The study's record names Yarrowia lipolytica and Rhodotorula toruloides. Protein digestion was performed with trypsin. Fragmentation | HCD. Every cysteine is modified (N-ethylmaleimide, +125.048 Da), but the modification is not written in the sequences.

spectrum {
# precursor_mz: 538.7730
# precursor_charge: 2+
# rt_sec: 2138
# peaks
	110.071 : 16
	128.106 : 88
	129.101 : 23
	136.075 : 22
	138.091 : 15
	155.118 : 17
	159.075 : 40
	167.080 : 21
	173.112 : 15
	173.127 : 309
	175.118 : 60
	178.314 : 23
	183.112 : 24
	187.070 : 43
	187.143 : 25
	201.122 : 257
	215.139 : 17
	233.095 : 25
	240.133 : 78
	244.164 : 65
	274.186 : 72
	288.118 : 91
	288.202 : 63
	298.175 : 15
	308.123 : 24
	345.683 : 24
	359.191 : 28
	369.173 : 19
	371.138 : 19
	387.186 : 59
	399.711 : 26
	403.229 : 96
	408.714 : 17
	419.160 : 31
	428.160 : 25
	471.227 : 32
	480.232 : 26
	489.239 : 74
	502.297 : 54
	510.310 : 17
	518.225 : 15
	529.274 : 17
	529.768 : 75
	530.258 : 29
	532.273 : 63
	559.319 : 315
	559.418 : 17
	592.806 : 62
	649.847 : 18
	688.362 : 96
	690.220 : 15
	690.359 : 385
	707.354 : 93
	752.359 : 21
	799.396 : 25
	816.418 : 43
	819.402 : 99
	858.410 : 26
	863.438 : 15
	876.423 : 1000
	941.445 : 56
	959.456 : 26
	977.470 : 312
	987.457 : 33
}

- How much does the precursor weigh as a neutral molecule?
  Mass (neutral) 1075.531 Da, computed as (m/z − 1.00728) × 2.

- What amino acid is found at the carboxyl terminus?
  R, arginine.

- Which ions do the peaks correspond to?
  internal-TG = 159.075; a2 = 173.127; y1 = 175.118; b2-H2O = 183.112; internal-GE = 187.070; b2 = 201.122; b3-H2O = 240.133; y2 = 274.186; internal-TGE = 288.118; y6^2 = 345.683; a4 = 359.191; b4-H2O = 369.173; b4 = 387.186; y3 = 403.229; internal-TGEM = 419.160; y9-H2O^2 = 480.232; y9^2 = 489.239; y4 = 502.297; b5 = 518.225; precursor-H2O^2 = 529.768; precursor-NH3^2 = 530.258; y5 = 559.319; y6 = 690.359; y7 = 819.402; y8-H2O = 858.410; y8 = 876.423; y9-H2O = 959.456; y9 = 977.470

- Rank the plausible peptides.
    VTGEMGVEVR 99%

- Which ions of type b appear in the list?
  b2, b4 and b5.

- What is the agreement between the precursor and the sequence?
  That is an error of -1.6 ppm, since the calculated m/z is 538.7739.

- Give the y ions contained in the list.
  y1, y2, y3, y4, y5, y6, y7, y8 and y9.

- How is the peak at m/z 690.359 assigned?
  It is y6 at m/z 690.359: the last 6 residues (MGVEVR), charge 1+.